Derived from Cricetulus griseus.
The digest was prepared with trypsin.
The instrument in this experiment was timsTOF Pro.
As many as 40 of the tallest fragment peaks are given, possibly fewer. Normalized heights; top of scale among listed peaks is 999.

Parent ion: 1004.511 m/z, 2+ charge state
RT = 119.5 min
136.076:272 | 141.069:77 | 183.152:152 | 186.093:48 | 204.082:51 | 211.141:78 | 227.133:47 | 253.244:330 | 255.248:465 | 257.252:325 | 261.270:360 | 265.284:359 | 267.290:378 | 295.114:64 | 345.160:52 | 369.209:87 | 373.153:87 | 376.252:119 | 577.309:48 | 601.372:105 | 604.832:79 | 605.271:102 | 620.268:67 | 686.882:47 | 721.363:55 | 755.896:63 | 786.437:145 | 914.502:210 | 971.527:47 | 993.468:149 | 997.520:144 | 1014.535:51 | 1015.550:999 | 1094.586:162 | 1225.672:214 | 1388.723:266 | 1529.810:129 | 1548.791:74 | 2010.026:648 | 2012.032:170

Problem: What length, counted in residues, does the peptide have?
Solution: Length: 16 residues.

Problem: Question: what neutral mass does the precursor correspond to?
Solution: 2007.007 Da [(m/z − 1.00728) × 2].

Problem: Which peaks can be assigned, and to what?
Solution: y5+ 620.268, y8+ +PLY 993.468, b1+ +[TMTpro]-A 376.252, b3+ +PQ 601.372, b6+ +GGA 786.437, b7+ +Q 914.502, b8+ +T 1015.550, b10+ +PL 1225.672, b11+ +Y 1388.723, b12+ +C[Carbamidomethyl] 1548.791, b8-H2O+ 997.520, b9-H2O+ 1094.586, internal-C[Carbamidomethyl]AL 345.160, internal-PLYC[Carbamidomethyl]A 605.271, Imm-Y 136.076

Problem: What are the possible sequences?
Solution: [TMTpro]-APQGGAQTPLYC[Carbamidomethyl]ALQE - 99%